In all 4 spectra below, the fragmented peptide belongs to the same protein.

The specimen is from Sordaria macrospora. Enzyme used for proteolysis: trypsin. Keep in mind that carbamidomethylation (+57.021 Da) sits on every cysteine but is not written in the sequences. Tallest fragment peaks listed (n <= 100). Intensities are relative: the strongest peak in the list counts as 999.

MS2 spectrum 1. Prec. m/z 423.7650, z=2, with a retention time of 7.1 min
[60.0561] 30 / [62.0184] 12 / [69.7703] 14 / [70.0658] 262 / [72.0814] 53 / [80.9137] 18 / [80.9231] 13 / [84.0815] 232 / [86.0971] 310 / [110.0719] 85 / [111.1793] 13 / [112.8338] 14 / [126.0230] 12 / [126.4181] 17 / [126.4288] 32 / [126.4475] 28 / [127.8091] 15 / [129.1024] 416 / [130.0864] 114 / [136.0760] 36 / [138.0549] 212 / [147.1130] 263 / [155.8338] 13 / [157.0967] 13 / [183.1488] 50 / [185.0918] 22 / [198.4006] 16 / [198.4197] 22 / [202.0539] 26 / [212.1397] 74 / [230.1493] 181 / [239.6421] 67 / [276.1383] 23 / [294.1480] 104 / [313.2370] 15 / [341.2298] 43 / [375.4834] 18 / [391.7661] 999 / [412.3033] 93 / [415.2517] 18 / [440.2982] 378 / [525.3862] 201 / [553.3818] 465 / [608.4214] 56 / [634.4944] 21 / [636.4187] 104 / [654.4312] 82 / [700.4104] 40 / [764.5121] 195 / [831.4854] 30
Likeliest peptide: RAIVIM[+15.9949]K
Probability: 0.98
Assignments: 147.1130 (y1) | 294.1480 (y2) | 341.2298 (b3) | 440.2982 (b4) | 553.3818 (b5) | 700.4104 (b6) | 129.1024 (y1-18) | 130.0864 (y1-17) | 230.1493 (y2-64) | 276.1383 (y2-18) | 212.1397 (b4-17^2+) | 636.4187 (b6-64) | 313.2370 (a3) | 412.3033 (a4) | 525.3862 (a5) | 391.7661 (p-64^2+) | 415.2517 (p-17^2+) | 72.0814 (imm(V)) | 84.0815 (imm(K-17)) | 86.0971 (imm(L/I))

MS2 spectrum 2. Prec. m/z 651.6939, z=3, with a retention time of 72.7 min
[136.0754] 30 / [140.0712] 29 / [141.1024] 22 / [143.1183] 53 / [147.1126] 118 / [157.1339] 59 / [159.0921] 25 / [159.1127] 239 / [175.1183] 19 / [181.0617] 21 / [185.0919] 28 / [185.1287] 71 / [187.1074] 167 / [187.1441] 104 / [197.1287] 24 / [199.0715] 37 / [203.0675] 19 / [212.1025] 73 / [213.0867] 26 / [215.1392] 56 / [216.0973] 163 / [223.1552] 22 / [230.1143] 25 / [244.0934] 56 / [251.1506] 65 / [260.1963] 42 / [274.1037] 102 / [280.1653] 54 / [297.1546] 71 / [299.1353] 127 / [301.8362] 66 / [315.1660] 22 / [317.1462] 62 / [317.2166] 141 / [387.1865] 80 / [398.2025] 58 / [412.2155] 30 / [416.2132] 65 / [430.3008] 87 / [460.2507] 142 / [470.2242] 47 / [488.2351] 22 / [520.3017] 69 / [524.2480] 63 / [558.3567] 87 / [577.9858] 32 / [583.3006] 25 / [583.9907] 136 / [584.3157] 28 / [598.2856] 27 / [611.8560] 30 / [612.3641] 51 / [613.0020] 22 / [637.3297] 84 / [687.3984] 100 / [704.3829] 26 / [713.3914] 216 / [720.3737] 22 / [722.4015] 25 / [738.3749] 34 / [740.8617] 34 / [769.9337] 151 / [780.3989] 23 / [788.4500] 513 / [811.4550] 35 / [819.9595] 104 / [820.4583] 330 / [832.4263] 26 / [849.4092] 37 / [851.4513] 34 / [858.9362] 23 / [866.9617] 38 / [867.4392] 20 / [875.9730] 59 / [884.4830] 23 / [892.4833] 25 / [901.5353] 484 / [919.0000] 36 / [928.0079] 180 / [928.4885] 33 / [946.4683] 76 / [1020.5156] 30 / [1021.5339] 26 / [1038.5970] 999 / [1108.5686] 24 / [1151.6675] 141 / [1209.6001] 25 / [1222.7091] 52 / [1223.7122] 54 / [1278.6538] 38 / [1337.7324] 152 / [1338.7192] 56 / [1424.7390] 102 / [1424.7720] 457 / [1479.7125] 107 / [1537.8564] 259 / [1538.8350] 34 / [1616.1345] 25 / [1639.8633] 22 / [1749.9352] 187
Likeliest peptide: VSQTISDAIHLTEQLGLK
Probability: 0.99
Assignments: 147.1126 (y1) | 260.1963 (y2) | 317.2166 (y3) | 159.1127 (y3^2+) | 430.3008 (y4) | 558.3567 (y5) | 687.3984 (y6) | 788.4500 (y7) | 901.5353 (y8) | 1038.5970 (y9) | 1151.6675 (y10) | 1222.7091 (y11) | 611.8560 (y11^2+) | 1337.7324 (y12) | 1424.7720 (y13) | 1537.8564 (y14) | 819.9595 (y15^2+) | 187.1074 (b2) | 315.1660 (b3) | 416.2132 (b4) | 704.3829 (y13-17^2+) | 1749.9352 (y16-17) | 297.1546 (b3-18) | 398.2025 (b4-18) | 157.1339 (internal AI-28) | 185.1287 (internal AI) | 187.1441 (internal TI-28) | 197.1287 (internal TI-18) | 203.0675 (internal SD) | 212.1025 (internal QT-18) | 215.1392 (internal TI) | 216.0973 (internal SQ) | 223.1552 (internal IH-28) | 230.1143 (internal QT) | 251.1506 (internal IH) | 274.1037 (internal SDA) | 299.1353 (internal SQT-18) | 317.1462 (internal SQT) | 387.1865 (internal ISDA) | 1223.7122 (y11 13C)

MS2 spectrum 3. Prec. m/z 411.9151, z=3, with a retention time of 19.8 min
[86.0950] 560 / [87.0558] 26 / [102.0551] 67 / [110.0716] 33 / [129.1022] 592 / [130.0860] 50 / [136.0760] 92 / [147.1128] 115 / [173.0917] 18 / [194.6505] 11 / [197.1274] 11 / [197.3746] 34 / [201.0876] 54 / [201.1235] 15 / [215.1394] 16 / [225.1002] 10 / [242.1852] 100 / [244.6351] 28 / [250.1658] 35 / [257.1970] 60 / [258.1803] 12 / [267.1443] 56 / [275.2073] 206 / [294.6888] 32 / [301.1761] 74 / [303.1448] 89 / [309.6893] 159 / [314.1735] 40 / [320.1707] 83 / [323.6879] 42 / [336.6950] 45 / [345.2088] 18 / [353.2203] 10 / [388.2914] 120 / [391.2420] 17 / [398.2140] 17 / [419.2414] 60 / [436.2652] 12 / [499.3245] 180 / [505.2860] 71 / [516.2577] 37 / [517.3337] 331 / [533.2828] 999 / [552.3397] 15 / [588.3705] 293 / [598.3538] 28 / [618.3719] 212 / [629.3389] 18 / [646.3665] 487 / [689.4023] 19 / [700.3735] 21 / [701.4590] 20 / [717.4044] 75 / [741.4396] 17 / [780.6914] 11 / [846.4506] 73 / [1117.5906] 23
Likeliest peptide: YRVNLAEIKK
Probability: 0.99
Assignments: 147.1128 (y1) | 275.2073 (y2) | 388.2914 (y3) | 194.6505 (y3^2+) | 517.3337 (y4) | 588.3705 (y5) | 294.6888 (y5^2+) | 701.4590 (y6) | 320.1707 (b2) | 419.2414 (b3) | 533.2828 (b4) | 267.1443 (b4^2+) | 646.3665 (b5) | 323.6879 (b5^2+) | 717.4044 (b6) | 846.4506 (b7) | 129.1022 (y1-18) | 130.0860 (y1-17) | 257.1970 (y2-18) | 258.1803 (y2-17) | 499.3245 (y4-18) | 250.1658 (y4-18^2+) | 303.1448 (b2-17) | 516.2577 (b4-17) | 629.3389 (b5-17) | 700.3735 (b6-17) | 391.2420 (a3) | 505.2860 (a4) | 618.3719 (a5) | 173.0917 (internal AE-28) | 201.0876 (internal AE) | 242.1852 (internal IK) | 314.1735 (internal LAE) | 86.0950 (imm(L/I)) | 87.0558 (imm(N)) | 102.0551 (imm(E)) | 136.0760 (imm(Y))

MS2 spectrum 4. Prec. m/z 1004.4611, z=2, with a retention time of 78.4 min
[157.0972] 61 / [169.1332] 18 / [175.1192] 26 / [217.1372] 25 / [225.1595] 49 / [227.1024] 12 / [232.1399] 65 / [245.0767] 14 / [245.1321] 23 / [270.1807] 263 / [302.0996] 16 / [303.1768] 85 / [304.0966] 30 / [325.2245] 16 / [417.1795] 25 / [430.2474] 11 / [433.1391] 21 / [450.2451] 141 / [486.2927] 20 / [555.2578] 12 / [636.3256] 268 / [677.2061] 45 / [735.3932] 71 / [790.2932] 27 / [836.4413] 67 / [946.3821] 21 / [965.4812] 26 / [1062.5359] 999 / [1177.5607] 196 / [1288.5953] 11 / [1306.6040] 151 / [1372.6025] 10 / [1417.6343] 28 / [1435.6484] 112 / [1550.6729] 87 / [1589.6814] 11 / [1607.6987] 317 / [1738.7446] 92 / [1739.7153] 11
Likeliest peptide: GVLMGDEEDPETVWFAGR
Probability: 0.99
Assignments: 175.1192 (y1) | 232.1399 (y2) | 303.1768 (y3) | 450.2451 (y4) | 636.3256 (y5) | 735.3932 (y6) | 836.4413 (y7) | 965.4812 (y8) | 1062.5359 (y9) | 1177.5607 (y10) | 1306.6040 (y11) | 1435.6484 (y12) | 1550.6729 (y13) | 1607.6987 (y14) | 1738.7446 (y15) | 157.0972 (b2) | 270.1807 (b3) | 946.3821 (b9) | 1372.6025 (b13) | 1288.5953 (y11-18) | 1417.6343 (y12-18) | 1589.6814 (y14-18) | 555.2578 (b6-18) | 217.1372 (internal LM-28) | 227.1024 (internal PE) | 245.0767 (internal DE) | 245.1321 (internal LM) | 302.0996 (internal GDE) | 304.0966 (internal MGD) | 417.1795 (internal LMGD) | 433.1391 (internal MGDE)

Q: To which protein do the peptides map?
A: Heterokaryon incompatibility domain-containing protein (SMACR_08522, A0A8S8ZHQ2).

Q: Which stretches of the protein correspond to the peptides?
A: GVLMGDEEDPETVWFAGR (229-246), VSQTISDAIHLTEQLGLK (360-377), RAIVIMK (487-493), YRVNLAEIKK (833-842).

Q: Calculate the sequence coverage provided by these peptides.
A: Coverage: 53 of 858 residues, 6%.